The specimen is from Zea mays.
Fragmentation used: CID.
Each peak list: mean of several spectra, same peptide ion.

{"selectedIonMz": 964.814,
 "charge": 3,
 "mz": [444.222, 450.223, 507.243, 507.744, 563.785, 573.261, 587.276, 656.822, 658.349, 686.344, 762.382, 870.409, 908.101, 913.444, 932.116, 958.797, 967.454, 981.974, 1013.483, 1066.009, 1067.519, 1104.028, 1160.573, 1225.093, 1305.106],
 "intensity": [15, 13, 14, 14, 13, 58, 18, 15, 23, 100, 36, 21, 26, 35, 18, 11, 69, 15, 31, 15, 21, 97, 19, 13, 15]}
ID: VAIC[Carbamidomethyl]ELPFHPISSEWLGGHGGTC[Carbamidomethyl]VIR
Probability correct: 0.90
Theoretical neutral mass: 2891.4211 Da
Bonds covered: 12 of 25
Peaks accounted for:
762.382	y7
450.223	y8²⁺
1013.483	y10
507.243	y10²⁺
563.785	y11²⁺
656.822	y12²⁺
913.444	y17²⁺
981.974	y18²⁺
1104.028	y20²⁺
1160.573	y21²⁺
1225.093	y22²⁺
1305.106	y23²⁺
870.409	y23³⁺
908.101	y24³⁺
444.222	b4
573.261	b5
686.344	b6
1067.519	b9
1066.009	b19²⁺
658.349	a6
958.797	p-H2O³⁺
507.744	y10²⁺ 13C